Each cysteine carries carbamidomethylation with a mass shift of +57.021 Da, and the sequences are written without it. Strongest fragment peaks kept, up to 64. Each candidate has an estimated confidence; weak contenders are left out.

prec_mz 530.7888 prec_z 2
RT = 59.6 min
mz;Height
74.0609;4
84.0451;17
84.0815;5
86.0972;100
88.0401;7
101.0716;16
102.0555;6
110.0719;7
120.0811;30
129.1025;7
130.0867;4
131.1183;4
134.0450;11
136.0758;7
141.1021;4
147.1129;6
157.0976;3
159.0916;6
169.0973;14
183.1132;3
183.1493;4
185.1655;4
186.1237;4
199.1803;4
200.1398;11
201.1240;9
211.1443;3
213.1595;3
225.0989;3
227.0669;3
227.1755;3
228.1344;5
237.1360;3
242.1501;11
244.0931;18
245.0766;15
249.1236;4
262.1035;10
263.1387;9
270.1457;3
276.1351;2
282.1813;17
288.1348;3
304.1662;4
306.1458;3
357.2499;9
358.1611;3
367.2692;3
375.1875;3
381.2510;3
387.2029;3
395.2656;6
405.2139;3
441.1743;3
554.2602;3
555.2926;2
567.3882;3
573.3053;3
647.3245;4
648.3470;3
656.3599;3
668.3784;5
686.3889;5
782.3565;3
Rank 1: VGFTPALLQD (confidence 0.99)
Mods: none | Elemental formula: C49H77N11O15 | Theoretical neutral mass: 1059.5601 Da | Precursor mass error: +2.8 ppm | Intensity explained: 71% | Backbone bonds with an ion: 7 of 9
Fragment matches: 74.06: immonium T, 84.05: immonium Q-NH3, 86.10: immonium L/I, 88.04: immonium D, 101.07: immonium Q, 120.08: immonium F, 129.10: a2, 134.05: y1, 141.10: int. PA-CO, 157.10: b2, 169.10: int. PA, 199.18: int. LL-CO, 227.18: int. LL, 242.15: int. LQ, 244.09: y2-H2O, 245.08: y2-NH3, 249.12: int. FT, 262.10: y2, 270.15: int. TPA, 282.18: int. PAL, 288.13: int. GFT-H2O, 304.17: b3, 306.15: int. GFT, 358.16: y3-NH3, 375.19: y3, 387.20: b4-H2O, 395.27: int. PALL, 405.21: b4, 555.29: b6-H2O, 573.31: b6, 656.36: y6, 668.38: b7-H2O, 686.39: b7

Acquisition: The sample was digested using trypsin. MS2 fragmentation method: HCD.